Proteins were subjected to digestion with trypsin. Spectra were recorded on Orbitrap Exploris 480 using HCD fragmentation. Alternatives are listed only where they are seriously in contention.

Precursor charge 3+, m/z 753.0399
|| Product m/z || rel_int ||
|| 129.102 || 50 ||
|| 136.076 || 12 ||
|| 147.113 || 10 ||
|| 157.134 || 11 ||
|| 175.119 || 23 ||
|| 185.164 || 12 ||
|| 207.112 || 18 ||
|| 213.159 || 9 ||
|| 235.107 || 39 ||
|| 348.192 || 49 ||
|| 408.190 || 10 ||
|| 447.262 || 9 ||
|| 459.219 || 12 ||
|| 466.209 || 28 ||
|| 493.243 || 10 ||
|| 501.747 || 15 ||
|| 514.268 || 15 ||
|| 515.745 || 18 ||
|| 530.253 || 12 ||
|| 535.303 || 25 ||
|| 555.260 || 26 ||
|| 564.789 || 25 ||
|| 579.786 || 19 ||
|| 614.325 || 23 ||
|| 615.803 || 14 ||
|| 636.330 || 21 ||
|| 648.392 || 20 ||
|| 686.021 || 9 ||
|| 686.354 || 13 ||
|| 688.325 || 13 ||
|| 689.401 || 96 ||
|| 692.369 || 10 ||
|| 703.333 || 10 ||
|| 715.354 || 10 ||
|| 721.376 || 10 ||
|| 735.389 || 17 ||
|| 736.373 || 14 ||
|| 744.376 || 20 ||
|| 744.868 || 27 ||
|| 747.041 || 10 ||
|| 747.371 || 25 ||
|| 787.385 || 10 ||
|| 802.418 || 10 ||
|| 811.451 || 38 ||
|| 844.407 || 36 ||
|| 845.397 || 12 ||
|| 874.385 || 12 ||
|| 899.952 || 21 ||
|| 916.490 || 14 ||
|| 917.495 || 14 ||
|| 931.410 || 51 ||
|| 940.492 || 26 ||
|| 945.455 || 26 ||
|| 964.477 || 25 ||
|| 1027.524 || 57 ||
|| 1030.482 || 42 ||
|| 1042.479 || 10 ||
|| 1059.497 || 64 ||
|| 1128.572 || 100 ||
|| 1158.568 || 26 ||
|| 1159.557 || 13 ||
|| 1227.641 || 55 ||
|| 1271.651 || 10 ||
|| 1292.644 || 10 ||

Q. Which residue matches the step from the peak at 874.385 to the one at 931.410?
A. Subtraction gives 57.025, which matches the residue mass of glycine (G) (57.021).

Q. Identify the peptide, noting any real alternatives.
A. NSKESAAADGVVTSEYITMKR 0.99

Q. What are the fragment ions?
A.
m/z 1128.572: y(9)
m/z 1027.524: y(8)
m/z 1227.641: y(10)
m/z 931.410: b(10)
m/z 1030.482: b(11)
m/z 811.451: y(6)
m/z 466.209: b(10)^2+
m/z 940.492: y(7)
m/z 564.789: y(9)^2+
m/z 964.477: y(18)^2+
m/z 747.371: precursor-NH3^3+
m/z 535.303: y(4)
m/z 614.325: y(10)^2+
m/z 175.119: y(1)
m/z 899.952: y(17)^2+
m/z 648.392: y(5)
m/z 515.745: b(11)^2+
m/z 514.268: y(8)^2+
m/z 615.803: b(13)^2+
m/z 688.325: b(7)
m/z 686.354: y(19)^3+ iso1
m/z 459.219: b(4)
m/z 136.076: imm. Y
m/z 874.385: b(9)
m/z 692.369: y(12)^2+
m/z 747.041: precursor-H2O^3+
m/z 686.021: y(19)^3+